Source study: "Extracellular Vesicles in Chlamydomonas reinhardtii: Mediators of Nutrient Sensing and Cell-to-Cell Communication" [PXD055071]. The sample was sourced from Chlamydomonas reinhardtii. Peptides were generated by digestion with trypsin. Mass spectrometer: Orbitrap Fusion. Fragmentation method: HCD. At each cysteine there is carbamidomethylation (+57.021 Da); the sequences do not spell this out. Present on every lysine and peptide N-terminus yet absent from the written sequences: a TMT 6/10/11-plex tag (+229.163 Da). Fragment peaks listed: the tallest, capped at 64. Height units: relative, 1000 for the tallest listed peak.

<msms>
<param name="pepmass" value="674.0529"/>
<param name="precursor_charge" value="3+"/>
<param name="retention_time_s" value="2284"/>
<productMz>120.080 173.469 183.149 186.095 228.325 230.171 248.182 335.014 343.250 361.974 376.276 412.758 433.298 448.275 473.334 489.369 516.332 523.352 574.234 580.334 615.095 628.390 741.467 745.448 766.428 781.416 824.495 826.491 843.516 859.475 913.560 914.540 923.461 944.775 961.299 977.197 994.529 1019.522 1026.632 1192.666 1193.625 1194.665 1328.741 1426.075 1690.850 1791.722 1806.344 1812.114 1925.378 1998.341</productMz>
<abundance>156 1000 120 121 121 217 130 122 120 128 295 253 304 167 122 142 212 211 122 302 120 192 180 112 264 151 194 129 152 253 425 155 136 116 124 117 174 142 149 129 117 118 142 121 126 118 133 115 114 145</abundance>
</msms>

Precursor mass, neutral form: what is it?
2019.137 Da, obtained as 3 × (m/z − 1.00728).

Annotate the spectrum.
376.276 -> y1, 433.298 -> y2, 580.334 -> y3, 923.461 -> y6, 343.250 -> b1, 628.390 -> b4, 741.467 -> b5, 913.560 -> b7, 1026.632 -> b8, 516.332 -> y3-CH4SO, 859.475 -> y6-CH4SO, 781.416 -> y13-NH3++, 824.495 -> b6-H2O, 230.171 -> cleaved tag

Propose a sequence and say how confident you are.
LVGELTALADDIM[+15.9949]GK
Assignment confidence: high, 99%
Runners-up: n/a

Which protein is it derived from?
AAA+ ATPase domain-containing protein (CHLRE_17g747247v5, A0A2K3CS49), residues 330 to 344.

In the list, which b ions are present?
b1, b4, b5, b7 and b8.

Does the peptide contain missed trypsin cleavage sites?
None.

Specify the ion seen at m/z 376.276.
m/z 376.276 is y1: the last residue (K), charge 1+.